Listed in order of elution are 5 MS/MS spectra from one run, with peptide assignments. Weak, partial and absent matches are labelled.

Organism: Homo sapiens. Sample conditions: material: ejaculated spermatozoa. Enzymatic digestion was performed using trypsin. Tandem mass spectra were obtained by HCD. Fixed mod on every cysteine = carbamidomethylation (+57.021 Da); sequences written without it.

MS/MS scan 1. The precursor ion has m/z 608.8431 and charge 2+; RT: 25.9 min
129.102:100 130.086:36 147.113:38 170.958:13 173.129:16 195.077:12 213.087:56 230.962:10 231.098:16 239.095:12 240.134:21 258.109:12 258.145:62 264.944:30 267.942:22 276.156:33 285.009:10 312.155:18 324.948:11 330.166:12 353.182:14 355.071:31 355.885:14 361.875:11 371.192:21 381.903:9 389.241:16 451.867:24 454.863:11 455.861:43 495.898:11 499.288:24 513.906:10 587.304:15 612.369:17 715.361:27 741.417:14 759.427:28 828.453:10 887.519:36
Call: (ac)-STVKEQLIEK, firm
Chemical formula: C53H93N13O19
Theoretical neutral mass: 1215.6711 Da
Taxon: Homo sapiens
Neutral mass: 1215.672 Da
Peak assignments: y1 147.113 | y2 276.156 | y3 389.241 | y6 759.427 | y7 887.519 | b2 231.098 | b3 330.166 | b5 587.304 | b6 715.361 | b7 828.453 | y1-H2O 129.102 | y1-NH3 130.086 | y2-H2O 258.145 | y5-H2O 612.369 | y6-H2O 741.417 | b2-H2O 213.087 | b3-H2O 312.155 | int. EQ 258.109 | int. EQL-H2O 353.182 | int. EQL 371.192 | int. KEQL 499.288

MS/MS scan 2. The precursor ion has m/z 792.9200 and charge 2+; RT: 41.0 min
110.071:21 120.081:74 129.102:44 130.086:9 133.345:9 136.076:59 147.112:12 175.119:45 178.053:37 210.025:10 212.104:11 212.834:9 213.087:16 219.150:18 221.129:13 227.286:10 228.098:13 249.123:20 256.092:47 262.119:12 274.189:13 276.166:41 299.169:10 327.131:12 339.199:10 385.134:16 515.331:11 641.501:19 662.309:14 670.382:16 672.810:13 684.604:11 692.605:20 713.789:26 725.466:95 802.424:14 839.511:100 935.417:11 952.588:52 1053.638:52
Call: DGTEQTINPIQIVR via the M+1 peak, fair; or DGTEQ(deam)TINPIQIVR, speculative
The extra dalton could be deamidation or an isotope peak.
Taxon: Homo sapiens
Neutral mass: 1583.825 Da (M+1 peak)
Peak assignments for the first candidate: y1 175.119 | y2 274.189 | y4 515.331 | y6 725.466 | y7 839.511 | y8 952.588 | y9 1053.638 | b3-H2O 256.092 | b4-H2O 385.134 | int. NP 212.104

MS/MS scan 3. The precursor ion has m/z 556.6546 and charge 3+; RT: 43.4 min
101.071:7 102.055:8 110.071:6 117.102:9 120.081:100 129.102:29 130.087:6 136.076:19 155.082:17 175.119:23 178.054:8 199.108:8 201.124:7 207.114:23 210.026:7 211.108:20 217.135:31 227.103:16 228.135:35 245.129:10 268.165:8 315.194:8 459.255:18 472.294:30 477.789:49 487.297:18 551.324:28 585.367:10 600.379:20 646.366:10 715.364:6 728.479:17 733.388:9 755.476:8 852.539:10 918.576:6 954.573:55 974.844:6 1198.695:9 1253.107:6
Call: VQLEPFPEKLLQAR, firm
Chemical formula: C77H126N20O21
Theoretical neutral mass: 1666.9406 Da
Taxon: Homo sapiens
Neutral mass: 1666.942 Da
Peak assignments: y1 175.119 | y4 487.297 | y5 600.379 | y6 728.479 | y8 954.573 | y8^2+ 477.789 | y9^2+ 551.324 | y10 1198.695 | b2 228.135 | b2-NH3 211.108 | int. EP-CO 199.108 | int. PF-CO 217.135 | int. EP 227.103 | int. PF 245.129 | immonium Q 101.071 | immonium E 102.055 | immonium F 120.081

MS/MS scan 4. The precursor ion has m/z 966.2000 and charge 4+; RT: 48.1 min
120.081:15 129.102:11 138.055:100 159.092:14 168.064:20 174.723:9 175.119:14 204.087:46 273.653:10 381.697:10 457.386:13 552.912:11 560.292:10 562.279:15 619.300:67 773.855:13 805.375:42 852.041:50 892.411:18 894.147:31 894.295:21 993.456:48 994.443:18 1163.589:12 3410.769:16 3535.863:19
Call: IDTCQGDSGGPLMCKDSKESAYVVVGITSWGVGCAR via the M+1 peak, tentative
Neutral mass: 3860.771 Da (M+1 peak)
Peak assignments: y1 175.119 | y5 562.279 | y6 619.300 | y7 805.375 | y8 892.411 | y9 993.456 | immonium W 159.092

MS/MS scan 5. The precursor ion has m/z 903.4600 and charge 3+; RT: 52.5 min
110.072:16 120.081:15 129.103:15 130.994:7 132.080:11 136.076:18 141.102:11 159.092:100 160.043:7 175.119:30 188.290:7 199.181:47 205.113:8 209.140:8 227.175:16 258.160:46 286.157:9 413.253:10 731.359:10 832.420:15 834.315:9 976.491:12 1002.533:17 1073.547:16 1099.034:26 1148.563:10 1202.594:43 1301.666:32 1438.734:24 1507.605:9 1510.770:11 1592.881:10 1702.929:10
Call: ILWVDENN(deam)LTAHVEAGITGQELER, speculative; or ILWVDEN(deam)NLTAHVEAGITGQELER, speculative; or ILWVDENNLTAHVEAGITGQELER via the M+1 peak, speculative
Taxon: Homo sapiens
Neutral mass: 2707.358 Da
Peak assignments for the first candidate: y1 175.119 | y6 731.359 | y7 832.420 | y9 1002.533 | y10 1073.547 | y11 1202.594 | y12 1301.666 | y13 1438.734 | y20^2+ 1099.034 | y21^2+ 1148.563 | b2 227.175 | b3 413.253 | a2 199.181 | int. WV-CO 258.160 | int. WV 286.157 | immonium H 110.072 | immonium W 159.092